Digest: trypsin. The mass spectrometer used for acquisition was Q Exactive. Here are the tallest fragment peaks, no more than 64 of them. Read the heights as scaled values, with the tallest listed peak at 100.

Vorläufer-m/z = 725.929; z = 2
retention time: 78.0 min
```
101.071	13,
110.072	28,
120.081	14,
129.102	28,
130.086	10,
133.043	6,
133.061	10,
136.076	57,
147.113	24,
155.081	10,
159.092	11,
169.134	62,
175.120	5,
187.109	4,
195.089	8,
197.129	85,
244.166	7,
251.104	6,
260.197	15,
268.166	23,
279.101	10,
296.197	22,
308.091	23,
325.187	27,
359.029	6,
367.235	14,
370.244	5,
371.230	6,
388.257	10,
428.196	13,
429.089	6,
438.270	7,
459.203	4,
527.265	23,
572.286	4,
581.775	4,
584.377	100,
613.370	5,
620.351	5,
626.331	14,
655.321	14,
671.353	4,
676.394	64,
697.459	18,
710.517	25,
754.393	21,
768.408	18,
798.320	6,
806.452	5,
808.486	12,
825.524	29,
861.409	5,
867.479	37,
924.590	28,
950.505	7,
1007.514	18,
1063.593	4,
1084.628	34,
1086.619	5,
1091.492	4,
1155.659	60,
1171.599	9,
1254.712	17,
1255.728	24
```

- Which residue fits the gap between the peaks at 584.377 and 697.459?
  It works out to 113.082, which fits leucine or isoleucine (L/I) (residue mass 113.084).

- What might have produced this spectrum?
  VPVAC(+57.02)VQIPVQIK, 99%

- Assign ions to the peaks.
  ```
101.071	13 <imm Q>,
110.072	28 <unassigned>,
120.081	14 <unassigned>,
129.102	28 <y(1)-H2O>,
130.086	10 <y(1)-NH3>,
133.043	6 <imm C(cam)>,
133.061	10 <unassigned>,
136.076	57 <unassigned>,
147.113	24 <y(1)>,
155.081	10 <unassigned>,
159.092	11 <unassigned>,
169.134	62 <a(2)>,
175.120	5 <unassigned>,
187.109	4 <unassigned>,
195.089	8 <unassigned>,
197.129	85 <b(2)>,
244.166	7 <unassigned>,
251.104	6 <unassigned>,
260.197	15 <y(2)>,
268.166	23 <int(PVA)>,
279.101	10 <unassigned>,
296.197	22 <b(3)>,
308.091	23 <unassigned>,
325.187	27 <int(PVQ)>,
359.029	6 <unassigned>,
367.235	14 <b(4)>,
370.244	5 <y(3)-H2O>,
371.230	6 <y(3)-NH3>,
388.257	10 <y(3)>,
428.196	13 <int(PVAC(+57.02))>,
429.089	6 <unassigned>,
438.270	7 <int(VQIP)>,
459.203	4 <int(AC(+57.02)VQ)>,
527.265	23 <b(5)>,
572.286	4 <unassigned>,
581.775	4 <unassigned>,
584.377	100 <y(5)>,
613.370	5 <unassigned>,
620.351	5 <unassigned>,
626.331	14 <b(6)>,
655.321	14 <int(PVAC(+57.02)VQ)>,
671.353	4 <unassigned>,
676.394	64 <y(12)++>,
697.459	18 <y(6)>,
710.517	25 <unassigned>,
754.393	21 <b(7)>,
768.408	18 <unassigned>,
798.320	6 <unassigned>,
806.452	5 <unassigned>,
808.486	12 <unassigned>,
825.524	29 <y(7)>,
861.409	5 <unassigned>,
867.479	37 <b(8)>,
924.590	28 <y(8)>,
950.505	7 <unassigned>,
1007.514	18 <unassigned>,
1063.593	4 <b(10)>,
1084.628	34 <y(9)>,
1086.619	5 <unassigned>,
1091.492	4 <unassigned>,
1155.659	60 <y(10)>,
1171.599	9 <unassigned>,
1254.712	17 <unassigned>,
1255.728	24 <unassigned>
```

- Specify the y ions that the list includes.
  y1, y2, y3, y5, y6, y7, y8, y9, y10 and y12.

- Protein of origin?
  Putative ml domain protein (A0A4D5S511, Ixodes scapularis), residues 168 to 180; the same sequence is also encoded elsewhere (other genes: 1).

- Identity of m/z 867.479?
  The ion observed at m/z 867.479 is b(8). It represents the first 8 residues (VPVACVQI), charge 1+.

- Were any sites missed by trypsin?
  Zero.